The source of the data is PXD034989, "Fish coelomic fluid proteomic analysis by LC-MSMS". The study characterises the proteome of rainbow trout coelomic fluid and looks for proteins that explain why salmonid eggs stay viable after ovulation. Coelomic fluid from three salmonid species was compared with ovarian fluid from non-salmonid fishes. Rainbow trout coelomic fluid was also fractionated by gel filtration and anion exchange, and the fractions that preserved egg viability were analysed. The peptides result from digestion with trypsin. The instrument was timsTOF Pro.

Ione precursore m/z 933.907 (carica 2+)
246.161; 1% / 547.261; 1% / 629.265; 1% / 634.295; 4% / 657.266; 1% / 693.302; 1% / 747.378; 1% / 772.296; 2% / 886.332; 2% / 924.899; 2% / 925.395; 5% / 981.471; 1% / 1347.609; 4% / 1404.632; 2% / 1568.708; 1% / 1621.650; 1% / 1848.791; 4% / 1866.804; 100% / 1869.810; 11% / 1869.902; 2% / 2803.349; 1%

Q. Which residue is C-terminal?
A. Arginine, i.e. R.

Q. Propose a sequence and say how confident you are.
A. [Gln->pyro-Glu]-QTSYGHDNYALSWDAR
Estimated confidence: almost certain

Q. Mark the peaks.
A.
ion	m/z
precursor	1866.804
precursor-NH3 2+	925.395
y11	1347.609
y5	634.295
b8	886.332
b7	772.296
precursor-H2O 2+	924.899
y12	1404.632
b6	657.266
y6	747.378
y8	981.471
a6	629.265
y4	547.261
b14	1621.650

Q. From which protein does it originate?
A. Uncharacterized LOC116054692 (LOC116054692, A0A8C9Y2M6, Sander lucioperca), residues 350 to 365.

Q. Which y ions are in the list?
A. y4, y5, y6, y8, y11 and y12.

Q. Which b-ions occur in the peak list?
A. b6, b7, b8 and b14.